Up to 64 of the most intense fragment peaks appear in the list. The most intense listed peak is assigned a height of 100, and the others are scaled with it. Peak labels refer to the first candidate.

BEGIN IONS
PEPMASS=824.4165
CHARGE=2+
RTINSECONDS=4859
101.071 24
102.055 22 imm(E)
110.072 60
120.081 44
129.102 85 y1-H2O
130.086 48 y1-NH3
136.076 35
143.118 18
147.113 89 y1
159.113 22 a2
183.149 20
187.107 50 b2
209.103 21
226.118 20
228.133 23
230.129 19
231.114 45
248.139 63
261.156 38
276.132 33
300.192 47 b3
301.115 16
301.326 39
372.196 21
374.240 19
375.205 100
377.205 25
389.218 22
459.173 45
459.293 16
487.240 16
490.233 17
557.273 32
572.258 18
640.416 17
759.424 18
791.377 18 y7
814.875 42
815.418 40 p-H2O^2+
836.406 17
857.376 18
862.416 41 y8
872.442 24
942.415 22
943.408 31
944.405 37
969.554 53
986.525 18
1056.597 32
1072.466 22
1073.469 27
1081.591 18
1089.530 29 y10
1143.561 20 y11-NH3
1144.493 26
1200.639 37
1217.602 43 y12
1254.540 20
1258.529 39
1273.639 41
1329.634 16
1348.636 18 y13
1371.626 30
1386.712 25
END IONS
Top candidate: SVLMGANIASEVAEEK
Posterior probability: 90%
Molecular formula: C69H118N18O26S; Monoisotopic mass: 1646.8185 Da; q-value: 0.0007; Protein match: Glycerol-3-phosphate dehydrogenase [NAD(+)], cytoplasmic (Gpd1, P13707); Residues: 145-160; Measured neutral mass: 1646.818 Da; Residues the ladder does not order: S1-V2, G5-A6, N7-I8, S10-E15

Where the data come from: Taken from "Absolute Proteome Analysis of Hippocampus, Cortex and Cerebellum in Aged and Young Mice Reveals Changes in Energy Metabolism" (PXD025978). Origin (species): Mus musculus. Experimental condition: strain: C57BL/10J; extract: SDS lysate, MED FASP LysC and trypsin digest. Digestion protease: trypsin. Instrument: Q Exactive HF, HCD.